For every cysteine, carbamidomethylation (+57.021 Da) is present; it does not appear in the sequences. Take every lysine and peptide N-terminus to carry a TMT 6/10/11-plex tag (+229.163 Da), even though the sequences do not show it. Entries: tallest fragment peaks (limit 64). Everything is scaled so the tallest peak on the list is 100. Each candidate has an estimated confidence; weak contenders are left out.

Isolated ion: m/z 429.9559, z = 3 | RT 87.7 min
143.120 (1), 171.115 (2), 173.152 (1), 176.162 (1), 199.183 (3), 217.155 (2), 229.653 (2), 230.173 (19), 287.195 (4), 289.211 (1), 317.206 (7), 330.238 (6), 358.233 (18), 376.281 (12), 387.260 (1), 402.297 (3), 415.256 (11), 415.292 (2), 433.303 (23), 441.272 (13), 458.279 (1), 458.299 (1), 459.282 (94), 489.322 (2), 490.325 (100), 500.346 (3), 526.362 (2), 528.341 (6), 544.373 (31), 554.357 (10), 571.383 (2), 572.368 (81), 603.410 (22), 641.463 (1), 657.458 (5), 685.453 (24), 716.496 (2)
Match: GATILLGGK (99%)
Precursor mass error: +10.2 ppm; Cleavages seen: 8 of 8; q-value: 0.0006; Protein's organism: Desulfitobacterium hafniense; Neutral mass: 1286.846 Da
Annotation: 490.33 is y3, 459.28 is b3, 572.37 is b4, 544.37 is a4, 685.45 is b5, 433.30 is y2, 603.41 is y4, 230.17 is tag ion, 358.23 is b2, 441.27 is b3-H2O, 376.28 is y1, 554.36 is b4-H2O, 330.24 is a2, 657.46 is a5, 287.20 is b1, 415.29 is y6++, 217.16 is y2++, 716.50 is y5, 171.12 is internal LG, 143.12 is internal LG-CO

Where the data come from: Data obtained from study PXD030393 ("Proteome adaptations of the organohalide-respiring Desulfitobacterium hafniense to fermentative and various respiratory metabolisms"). Sample from Desulfitobacterium hafniense DCB-2. Sample details: strain: DCB-2; material: cells; extract: OFF-Gel peptide fraction; fraction: 12. The peptides result from digestion with trypsin. Fragmentation was carried out by HCD, with Orbitrap Fusion Lumos as the instrument.